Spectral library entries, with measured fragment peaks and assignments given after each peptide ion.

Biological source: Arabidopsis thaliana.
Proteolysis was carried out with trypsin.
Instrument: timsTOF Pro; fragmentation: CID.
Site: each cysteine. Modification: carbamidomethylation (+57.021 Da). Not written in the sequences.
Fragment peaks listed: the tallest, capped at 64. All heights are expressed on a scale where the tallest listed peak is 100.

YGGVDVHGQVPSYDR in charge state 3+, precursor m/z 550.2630
1485.728  100 = y14; 1058.509  54 = y9; 1273.597  50;
565.281  31; 921.452  29 = y8; 636.807  29 = y11^2+;
529.761  23 = y9^2+; 1428.711  23 = y13; 579.294  21 = y10^2+;
984.506  19; 850.445  17; 540.246  14 = y4;
864.436  12 = y7; 529.781  10; 865.424  9;
535.615  9; 714.857  8 = y13^2+; 433.270  8;
492.211  8 = b5; 776.349  7; 734.870  7;
535.215  7; 584.786  7; 371.198  7 = GVDV internal;
750.372  7; 922.474  7; 792.413  6;
498.232  6 = b10-NH3^2+; 278.118  6 = b3; 334.156  6;
913.431  6 = b9; 686.850  6; 1273.606  6;
645.989  6; 382.710  5; 504.268  5;
849.419  5; 403.207  5; 309.202  5;
336.122  5; 458.324  5; 274.121  5;
1158.602  4; 221.106  4; 637.330  4;
730.354  4; 434.262  4; 595.346  4;
221.094  4 = b2; 734.359  4 = y14-H2O^2+; 743.433  4;
748.371  4; 278.126  4; 422.216  4 = VHGQ internal;
521.258  4; 686.338  4 = y12^2+; 706.714  4;
323.153  4; 875.413  4; 620.298  4;
976.499  4; 621.268  4; 734.333  4;
537.316  4
Estimated confidence: 0.99